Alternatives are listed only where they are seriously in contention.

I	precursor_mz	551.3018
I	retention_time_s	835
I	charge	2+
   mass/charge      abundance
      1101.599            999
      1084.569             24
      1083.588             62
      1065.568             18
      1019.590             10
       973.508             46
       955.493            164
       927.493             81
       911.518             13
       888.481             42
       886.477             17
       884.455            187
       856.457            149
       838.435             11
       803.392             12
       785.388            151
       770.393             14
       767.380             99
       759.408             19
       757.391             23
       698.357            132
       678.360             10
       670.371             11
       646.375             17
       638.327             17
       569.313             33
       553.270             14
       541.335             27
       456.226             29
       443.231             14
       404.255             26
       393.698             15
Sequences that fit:
1) GRQNLESVAK [confident]
Modifications: none; Chemical formula: C45H80N16O16; Error: -4.3 ppm; Bonds covered: 7 of 9; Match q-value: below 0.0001; Protein's organism: Homo sapiens; Measured neutral mass: 1100.589 Da
Ion assignments:
y6	646.375
y8	888.481
b4	456.226
b5	569.313
b6	698.357
b7	785.388
b8	884.455
b9	955.493
b7-H2O	767.380
a7	757.391
a8	856.457
a9	927.493
p	1101.599

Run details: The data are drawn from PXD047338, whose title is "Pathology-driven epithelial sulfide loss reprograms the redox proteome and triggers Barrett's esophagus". The sample analysed here came from Homo sapiens. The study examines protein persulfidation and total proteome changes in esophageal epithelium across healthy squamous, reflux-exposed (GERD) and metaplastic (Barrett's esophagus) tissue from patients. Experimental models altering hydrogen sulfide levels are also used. Recorded for this sample: material: esophageal biopsy. Peptides were produced with trypsin as the protease. Mass spectrometer: timsTOF Pro 2.